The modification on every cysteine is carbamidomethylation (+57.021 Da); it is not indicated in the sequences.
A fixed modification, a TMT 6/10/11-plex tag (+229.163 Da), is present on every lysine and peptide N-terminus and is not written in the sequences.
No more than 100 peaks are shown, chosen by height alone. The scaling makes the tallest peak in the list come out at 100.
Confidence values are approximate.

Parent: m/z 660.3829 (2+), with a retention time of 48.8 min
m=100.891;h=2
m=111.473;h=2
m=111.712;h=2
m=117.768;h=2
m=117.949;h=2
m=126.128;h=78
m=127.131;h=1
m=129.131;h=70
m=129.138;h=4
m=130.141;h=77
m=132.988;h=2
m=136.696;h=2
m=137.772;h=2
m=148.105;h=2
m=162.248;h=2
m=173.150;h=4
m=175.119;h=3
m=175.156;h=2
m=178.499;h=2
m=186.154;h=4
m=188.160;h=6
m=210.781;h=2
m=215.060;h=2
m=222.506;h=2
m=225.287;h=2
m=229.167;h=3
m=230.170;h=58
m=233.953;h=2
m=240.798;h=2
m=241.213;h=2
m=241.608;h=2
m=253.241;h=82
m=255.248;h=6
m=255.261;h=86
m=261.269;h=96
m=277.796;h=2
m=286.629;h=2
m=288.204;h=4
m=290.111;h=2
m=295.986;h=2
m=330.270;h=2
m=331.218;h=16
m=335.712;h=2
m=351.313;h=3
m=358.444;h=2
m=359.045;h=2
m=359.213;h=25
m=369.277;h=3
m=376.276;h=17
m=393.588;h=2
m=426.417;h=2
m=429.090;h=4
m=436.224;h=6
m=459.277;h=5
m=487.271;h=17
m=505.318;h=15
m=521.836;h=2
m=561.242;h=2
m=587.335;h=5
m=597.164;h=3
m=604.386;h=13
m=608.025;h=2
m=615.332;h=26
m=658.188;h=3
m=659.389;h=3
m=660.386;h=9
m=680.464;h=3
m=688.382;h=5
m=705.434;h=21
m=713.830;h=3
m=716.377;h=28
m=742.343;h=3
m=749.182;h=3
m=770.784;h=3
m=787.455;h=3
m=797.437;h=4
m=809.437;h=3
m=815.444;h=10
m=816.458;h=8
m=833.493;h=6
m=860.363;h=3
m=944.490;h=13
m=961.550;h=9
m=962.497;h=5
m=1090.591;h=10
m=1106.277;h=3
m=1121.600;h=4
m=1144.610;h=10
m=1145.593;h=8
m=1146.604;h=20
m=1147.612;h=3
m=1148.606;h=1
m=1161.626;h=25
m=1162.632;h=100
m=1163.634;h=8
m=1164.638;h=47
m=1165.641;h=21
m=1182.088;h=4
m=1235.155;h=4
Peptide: EQQTVEK
Assignment confidence: 0.99
Competing matches: none close
Chemical formula: C51[13C]8H100N12[15N]2O19
Theoretical neutral mass: 1318.7498 Da
Error: +1.1 ppm
Bonds covered: 6 of 6
Precursor neutral mass: 1318.751 Da
Stretches of unproven order: none
Annotation:
376.28 → y1
505.32 → y2
604.39 → y3
705.43 → y4
833.49 → y5
961.55 → y6
359.21 → b1
487.27 → b2
615.33 → b3
716.38 → b4
815.44 → b5
944.49 → b6
797.44 → b5-H2O
331.22 → a1
459.28 → a2
587.34 → a3
688.38 → a4
787.46 → a5
660.39 → parent 2+
230.17 → whole tag
126.13 → reporter ion
127.13 → reporter ion
129.13 → reporter ion
129.14 → reporter ion
130.14 → reporter ion

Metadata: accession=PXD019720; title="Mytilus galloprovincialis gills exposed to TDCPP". This one is from Mytilus galloprovincialis. Sample details: run type: fraction series; material: gills; mixed conditions: control, solvent control (acetone) and TDCPP 10 µg/L at 7 and 28 days; extract: high pH reversed-phase peptide fraction; fraction: fraction 1. Enzymatic digestion was performed using trypsin. Instrument of acquisition: LTQ Orbitrap Elite.